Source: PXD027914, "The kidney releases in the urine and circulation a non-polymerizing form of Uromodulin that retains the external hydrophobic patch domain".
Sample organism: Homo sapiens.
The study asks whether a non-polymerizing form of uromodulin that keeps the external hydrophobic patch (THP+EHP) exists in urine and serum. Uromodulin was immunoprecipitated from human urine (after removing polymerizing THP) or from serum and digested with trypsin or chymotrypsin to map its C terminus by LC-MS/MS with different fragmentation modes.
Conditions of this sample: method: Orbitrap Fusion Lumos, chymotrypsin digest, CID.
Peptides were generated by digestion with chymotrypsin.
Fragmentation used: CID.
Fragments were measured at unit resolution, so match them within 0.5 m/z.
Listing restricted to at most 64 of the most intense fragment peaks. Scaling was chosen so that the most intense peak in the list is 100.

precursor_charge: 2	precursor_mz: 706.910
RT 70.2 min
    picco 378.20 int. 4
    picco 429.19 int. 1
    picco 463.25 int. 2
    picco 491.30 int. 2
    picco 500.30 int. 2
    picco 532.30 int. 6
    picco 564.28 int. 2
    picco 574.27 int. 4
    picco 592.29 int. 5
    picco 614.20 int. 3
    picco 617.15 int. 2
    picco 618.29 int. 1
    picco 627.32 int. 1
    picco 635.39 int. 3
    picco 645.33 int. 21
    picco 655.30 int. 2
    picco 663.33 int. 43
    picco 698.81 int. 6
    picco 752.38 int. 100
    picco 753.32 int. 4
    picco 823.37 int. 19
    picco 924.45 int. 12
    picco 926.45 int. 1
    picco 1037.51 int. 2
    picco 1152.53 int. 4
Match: ADEIIIRDLNIK
Assignment confidence: possible
Precursor neutral mass: 1411.805 Da
Peak identities:
    picco 378.20 int. 4 "none"
    picco 429.19 int. 1 "b4"
    picco 463.25 int. 2 "none"
    picco 491.30 int. 2 "none"
    picco 500.30 int. 2 "none"
    picco 532.30 int. 6 "none"
    picco 564.28 int. 2 "none"
    picco 574.27 int. 4 "none"
    picco 592.29 int. 5 "none"
    picco 614.20 int. 3 "y10^2"
    picco 617.15 int. 2 "none"
    picco 618.29 int. 1 "none"
    picco 627.32 int. 1 "none"
    picco 635.39 int. 3 "none"
    picco 645.33 int. 21 "none"
    picco 655.30 int. 2 "b6"
    picco 663.33 int. 43 "none"
    picco 698.81 int. 6 "none"
    picco 752.38 int. 100 "none"
    picco 753.32 int. 4 "none"
    picco 823.37 int. 19 "none"
    picco 924.45 int. 12 "none"
    picco 926.45 int. 1 "b8"
    picco 1037.51 int. 2 "none"
    picco 1152.53 int. 4 "none"